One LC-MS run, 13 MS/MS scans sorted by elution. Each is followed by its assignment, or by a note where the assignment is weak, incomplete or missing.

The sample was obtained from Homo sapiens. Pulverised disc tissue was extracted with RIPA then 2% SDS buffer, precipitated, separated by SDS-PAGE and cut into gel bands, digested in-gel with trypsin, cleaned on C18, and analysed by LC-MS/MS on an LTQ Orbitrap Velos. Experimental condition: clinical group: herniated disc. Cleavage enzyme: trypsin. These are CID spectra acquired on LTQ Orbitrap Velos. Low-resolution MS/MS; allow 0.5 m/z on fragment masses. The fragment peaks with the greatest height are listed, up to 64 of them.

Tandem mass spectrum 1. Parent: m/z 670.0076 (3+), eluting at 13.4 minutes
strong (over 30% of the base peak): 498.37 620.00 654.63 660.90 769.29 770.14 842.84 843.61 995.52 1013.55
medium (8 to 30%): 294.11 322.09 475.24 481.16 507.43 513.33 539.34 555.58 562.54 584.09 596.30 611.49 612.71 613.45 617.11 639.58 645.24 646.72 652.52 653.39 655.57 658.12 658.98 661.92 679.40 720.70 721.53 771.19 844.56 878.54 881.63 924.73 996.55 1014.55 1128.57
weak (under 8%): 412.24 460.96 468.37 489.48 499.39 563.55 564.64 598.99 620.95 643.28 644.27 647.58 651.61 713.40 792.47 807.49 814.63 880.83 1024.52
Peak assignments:
468.37  b4
475.24  y4
498.37  y9^2
507.43  b9^2
539.34  b5
555.58  y10^2 or b10^2
584.09  y11^2
620.00  b11^2
645.24  b17^3
713.40  b6
995.52  y9
996.55  y9+i
1013.55  b9
1014.55  b9+i
Peptide matches:
1. RVVIAC[+71.0371]EGNPQVPVHFDG | 0.40

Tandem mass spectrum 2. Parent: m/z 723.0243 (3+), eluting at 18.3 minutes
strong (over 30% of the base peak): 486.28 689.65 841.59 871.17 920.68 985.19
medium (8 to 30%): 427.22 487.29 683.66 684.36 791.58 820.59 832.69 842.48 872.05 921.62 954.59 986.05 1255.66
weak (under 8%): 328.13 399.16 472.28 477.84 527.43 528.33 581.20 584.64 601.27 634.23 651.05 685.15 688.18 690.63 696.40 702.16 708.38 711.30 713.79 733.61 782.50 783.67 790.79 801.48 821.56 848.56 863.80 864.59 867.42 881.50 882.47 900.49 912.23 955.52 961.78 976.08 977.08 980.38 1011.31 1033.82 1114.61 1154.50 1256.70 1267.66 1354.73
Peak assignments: nothing assigned
Peptide matches: no confident match

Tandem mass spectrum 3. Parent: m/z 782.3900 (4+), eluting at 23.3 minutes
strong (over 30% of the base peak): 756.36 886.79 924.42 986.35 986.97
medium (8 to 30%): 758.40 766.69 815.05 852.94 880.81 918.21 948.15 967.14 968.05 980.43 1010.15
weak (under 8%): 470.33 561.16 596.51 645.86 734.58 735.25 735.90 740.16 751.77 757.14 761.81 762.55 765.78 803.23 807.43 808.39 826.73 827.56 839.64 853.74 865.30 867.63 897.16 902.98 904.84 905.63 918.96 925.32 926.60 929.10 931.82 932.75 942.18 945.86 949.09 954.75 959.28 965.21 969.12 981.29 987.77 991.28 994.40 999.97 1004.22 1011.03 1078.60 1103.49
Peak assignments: nothing assigned
Peptide matches: no confident match

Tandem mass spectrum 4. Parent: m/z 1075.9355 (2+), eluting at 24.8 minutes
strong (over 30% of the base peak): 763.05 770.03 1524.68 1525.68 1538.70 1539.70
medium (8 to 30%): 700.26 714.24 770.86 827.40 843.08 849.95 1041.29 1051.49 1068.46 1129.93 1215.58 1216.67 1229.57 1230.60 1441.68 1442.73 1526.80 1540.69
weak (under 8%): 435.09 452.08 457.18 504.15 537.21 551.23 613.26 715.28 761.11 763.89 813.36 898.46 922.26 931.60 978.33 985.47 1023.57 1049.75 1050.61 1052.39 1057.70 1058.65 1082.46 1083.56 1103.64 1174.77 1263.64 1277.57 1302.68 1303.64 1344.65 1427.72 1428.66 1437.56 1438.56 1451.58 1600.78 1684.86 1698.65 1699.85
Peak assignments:
435.09  b3-H2O
551.23  y4
613.26  b4
714.24  y5
715.28  y5+i
770.03  y13^2
827.40  y6
849.95  y14^2
898.46  y7
922.26  b7
931.60  y15^2
985.47  y8
1051.49  b8-H2O
1082.46  y9
1083.56  y9+i
1229.57  y10
1230.60  y10+i
1344.65  y11
1437.56  b12
1438.56  b12+i
1441.68  y12
1442.73  y12+i
1538.70  y13
1539.70  y13+i
1600.78  b13
1698.65  y14
Peptide matches:
1. EC[+57.0215]YC[+57.0215]PPDFPSALYC[+71.0371]DSR | 0.70

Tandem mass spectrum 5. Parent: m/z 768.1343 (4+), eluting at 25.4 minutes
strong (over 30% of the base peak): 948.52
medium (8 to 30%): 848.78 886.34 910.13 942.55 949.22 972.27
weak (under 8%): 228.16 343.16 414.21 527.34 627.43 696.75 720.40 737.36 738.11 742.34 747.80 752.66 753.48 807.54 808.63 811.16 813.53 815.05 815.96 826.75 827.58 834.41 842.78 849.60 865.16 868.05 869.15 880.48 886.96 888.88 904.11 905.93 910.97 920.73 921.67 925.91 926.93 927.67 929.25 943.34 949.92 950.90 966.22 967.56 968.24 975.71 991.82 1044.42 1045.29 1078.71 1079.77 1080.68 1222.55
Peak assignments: nothing assigned
Peptide matches: unassigned

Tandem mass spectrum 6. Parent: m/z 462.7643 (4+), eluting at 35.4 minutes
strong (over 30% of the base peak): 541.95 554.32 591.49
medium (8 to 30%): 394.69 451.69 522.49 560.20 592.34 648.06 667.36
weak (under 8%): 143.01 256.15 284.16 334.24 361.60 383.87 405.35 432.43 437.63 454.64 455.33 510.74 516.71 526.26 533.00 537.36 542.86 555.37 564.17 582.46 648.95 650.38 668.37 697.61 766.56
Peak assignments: nothing assigned
Peptide matches: no confident match

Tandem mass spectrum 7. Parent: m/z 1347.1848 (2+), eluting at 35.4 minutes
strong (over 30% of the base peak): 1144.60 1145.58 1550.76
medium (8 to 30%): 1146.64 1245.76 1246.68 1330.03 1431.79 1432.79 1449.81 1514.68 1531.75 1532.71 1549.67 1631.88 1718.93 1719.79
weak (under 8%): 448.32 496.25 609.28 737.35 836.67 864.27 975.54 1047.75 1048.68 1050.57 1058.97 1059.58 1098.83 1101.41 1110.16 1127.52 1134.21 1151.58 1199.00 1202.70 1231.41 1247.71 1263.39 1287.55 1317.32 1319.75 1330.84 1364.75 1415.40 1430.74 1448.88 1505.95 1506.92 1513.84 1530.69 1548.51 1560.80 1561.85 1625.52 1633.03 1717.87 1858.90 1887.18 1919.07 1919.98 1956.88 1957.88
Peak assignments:
448.32  a4
496.25  y4
609.28  y5
737.35  y6
975.54  b9
1047.75  y9
1048.68  y9+i
1144.60  y10
1145.58  y10+i
1245.76  y11
1430.74  b13-H2O
1431.79  y12
1432.79  y12+i
1448.88  b13
1531.75  b14-H2O
1532.71  b14-NH3
1549.67  b14
1560.80  y13
1561.85  y13+i
1631.88  y14
1633.03  y14+i
1718.93  y15
1919.07  y17
1919.98  y17+i
1956.88  b18
1957.88  b18+i
Peptide matches:
1. FTQVTPTSLSAQ[+0.9840]WTPPNVQLTGYR | 0.85
Calculated mass: 2692.3497 Da
Protein's organism: Homo sapiens

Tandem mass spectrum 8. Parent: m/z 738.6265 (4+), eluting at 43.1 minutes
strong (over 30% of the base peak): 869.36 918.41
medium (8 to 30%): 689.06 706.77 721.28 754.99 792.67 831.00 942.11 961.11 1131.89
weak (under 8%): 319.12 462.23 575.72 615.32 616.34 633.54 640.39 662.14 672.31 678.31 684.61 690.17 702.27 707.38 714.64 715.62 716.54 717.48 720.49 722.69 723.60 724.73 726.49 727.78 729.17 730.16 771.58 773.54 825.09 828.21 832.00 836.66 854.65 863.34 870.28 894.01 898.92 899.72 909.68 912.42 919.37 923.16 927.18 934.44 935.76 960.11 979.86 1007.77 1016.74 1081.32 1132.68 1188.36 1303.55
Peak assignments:
615.32  y5
616.34  y5+i
678.31  y16^3
714.64  y6
715.62  y6+i
721.28  y17^3
754.99  y18^3
771.58  y12^2
792.67  y19^3
828.21  y13^2
831.00  y20^3
869.36  y21^3
909.68  y14^2
918.41  y22^3
942.11  y23^3
960.11  y15^2
961.11  y24^3
1016.74  y16^2
1081.32  y17^2
1131.89  y18^2
Peptide matches:
1. AGAFDDLTELTYLYLDH[+57.0215]NKVTELPR | 0.60
2. AGAFDDLTELTYLYLDHNK[+57.0215]VTELPR | 0.10
Same sequence; the site is what is uncertain.

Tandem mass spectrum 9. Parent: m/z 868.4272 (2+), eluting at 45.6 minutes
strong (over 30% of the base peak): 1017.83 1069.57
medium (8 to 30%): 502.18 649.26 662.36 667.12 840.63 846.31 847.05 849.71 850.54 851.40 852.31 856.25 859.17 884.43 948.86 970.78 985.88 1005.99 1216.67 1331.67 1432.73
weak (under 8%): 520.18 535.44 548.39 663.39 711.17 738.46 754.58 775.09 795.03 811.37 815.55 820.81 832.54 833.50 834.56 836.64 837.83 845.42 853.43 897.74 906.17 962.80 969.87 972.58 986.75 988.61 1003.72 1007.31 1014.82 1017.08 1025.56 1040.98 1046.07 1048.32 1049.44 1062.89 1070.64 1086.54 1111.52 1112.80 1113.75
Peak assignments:
502.18  b5-H2O
520.18  b5
535.44  y8^2
548.39  y4
649.26  b6-H2O
795.03  y13^2
972.58  y7
1025.56  b9
1069.57  y8
1070.64  y8+i
1216.67  y9
1331.67  y10
1432.73  y11
Peptide matches:
1. FGVTDFPSC[+71.0371]YLLFR | 0.90
Calculated mass: 1734.8440 Da
Protein's organism: Homo sapiens

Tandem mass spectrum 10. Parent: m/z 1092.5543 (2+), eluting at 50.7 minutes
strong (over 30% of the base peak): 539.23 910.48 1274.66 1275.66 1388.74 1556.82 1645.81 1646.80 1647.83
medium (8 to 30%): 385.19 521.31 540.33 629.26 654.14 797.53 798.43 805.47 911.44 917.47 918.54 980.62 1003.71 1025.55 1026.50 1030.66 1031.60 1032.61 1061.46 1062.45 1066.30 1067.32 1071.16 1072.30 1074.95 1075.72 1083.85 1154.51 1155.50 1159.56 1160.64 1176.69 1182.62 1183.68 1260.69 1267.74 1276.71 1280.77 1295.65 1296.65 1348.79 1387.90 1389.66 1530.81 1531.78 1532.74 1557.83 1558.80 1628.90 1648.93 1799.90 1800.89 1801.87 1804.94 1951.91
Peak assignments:
385.19  b3
521.31  y5-H2O
539.23  y5
540.33  y5+i
654.14  y6
797.53  y7
798.43  y7+i
910.48  y8
917.47  b8
1025.55  y9
1030.66  b9
1083.85  precursor-H2O^2
1154.51  y10
1155.50  y10+i
1159.56  b10
1160.64  b10+i
1267.74  y11
1274.66  b11
1387.90  b12
1530.81  b13
1628.90  b14-NH3
1645.81  b14
1799.90  y16
Peptide matches:
1. RLDFTGNLIEDIE[+14.0157]DGTFSK | 0.40

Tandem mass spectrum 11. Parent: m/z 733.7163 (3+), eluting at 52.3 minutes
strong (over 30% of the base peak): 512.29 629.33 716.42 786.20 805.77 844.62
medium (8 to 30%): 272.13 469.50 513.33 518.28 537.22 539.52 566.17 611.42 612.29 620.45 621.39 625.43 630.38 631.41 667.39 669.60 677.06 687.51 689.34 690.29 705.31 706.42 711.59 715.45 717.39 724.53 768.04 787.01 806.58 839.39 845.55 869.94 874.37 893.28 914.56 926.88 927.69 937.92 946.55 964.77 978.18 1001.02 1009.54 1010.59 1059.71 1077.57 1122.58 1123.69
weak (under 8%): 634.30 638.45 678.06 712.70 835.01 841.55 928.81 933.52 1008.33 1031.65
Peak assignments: nothing assigned
Peptide matches: unassigned

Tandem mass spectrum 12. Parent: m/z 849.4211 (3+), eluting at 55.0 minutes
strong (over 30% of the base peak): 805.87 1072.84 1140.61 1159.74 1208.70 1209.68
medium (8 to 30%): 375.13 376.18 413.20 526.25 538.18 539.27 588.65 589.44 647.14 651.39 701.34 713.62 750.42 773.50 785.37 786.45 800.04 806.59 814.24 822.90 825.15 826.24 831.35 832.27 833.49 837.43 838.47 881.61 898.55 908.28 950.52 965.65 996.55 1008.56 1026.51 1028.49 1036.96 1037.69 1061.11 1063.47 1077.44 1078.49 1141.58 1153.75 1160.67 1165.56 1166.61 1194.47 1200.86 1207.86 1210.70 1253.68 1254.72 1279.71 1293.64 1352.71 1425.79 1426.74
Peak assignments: nothing assigned
Peptide matches: not identified

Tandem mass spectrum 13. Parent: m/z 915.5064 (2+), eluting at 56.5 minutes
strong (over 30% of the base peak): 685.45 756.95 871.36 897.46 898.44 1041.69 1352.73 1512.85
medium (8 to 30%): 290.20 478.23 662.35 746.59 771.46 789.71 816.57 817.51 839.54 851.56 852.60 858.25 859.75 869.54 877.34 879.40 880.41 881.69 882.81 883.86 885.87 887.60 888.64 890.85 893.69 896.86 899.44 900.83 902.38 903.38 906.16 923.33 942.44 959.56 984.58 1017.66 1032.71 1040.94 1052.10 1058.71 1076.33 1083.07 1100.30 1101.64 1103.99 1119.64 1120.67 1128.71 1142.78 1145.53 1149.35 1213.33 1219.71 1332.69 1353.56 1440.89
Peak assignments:
290.20  a2
478.23  b3
685.45  y6
756.95  y13^2
771.46  b6-H2O
871.36  y7
959.56  b8
984.58  y8
1041.69  y9
1142.78  y10
1145.53  b9
1352.73  y12
1353.56  y12+i
1512.85  y13
Peptide matches:
1. [+57.0215]-FIC[+57.0215]PLTGLWPINTLK | 0.65